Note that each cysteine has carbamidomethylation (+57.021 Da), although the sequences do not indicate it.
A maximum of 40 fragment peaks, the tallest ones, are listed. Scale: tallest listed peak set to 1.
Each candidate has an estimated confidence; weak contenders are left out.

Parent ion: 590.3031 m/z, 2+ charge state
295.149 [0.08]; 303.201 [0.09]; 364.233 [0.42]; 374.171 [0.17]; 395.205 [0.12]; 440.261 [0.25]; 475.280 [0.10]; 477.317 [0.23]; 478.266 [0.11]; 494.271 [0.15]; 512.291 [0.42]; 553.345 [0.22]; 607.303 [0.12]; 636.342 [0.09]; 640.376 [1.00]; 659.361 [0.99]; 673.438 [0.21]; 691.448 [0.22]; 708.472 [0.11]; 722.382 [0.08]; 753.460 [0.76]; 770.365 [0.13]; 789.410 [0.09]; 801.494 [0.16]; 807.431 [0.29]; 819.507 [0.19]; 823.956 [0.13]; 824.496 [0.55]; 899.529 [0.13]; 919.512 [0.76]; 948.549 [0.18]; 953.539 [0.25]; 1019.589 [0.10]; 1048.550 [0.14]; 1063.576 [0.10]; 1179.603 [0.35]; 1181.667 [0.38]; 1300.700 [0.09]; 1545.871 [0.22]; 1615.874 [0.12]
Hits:
1) MELFFTVHR | 99%
PTMs: none | Molecular formula: C55H82N14O13S | Calculated mass: 1178.5906 Da | Species: Mus musculus | Measured neutral mass: 1178.592 Da
What each peak is: y5 659.361 | y7 919.512 | y4 512.291 | b3 374.171 | y8 1048.550 | y6-NH3++ 395.205 | y6-NH3 789.410 | y2-NH3 295.149

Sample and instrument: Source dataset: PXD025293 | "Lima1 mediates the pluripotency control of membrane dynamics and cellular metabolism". This sample is of Mus musculus origin. Sample conditions: treatment: proximity-dependent biotinylation of Lima1 interactors; extract: anti-biotin antibody enrichment of biotinylated peptides. Protease used: trypsin. Instrument used: timsTOF Pro. Note that fragments of known charge are reported as if singly charged.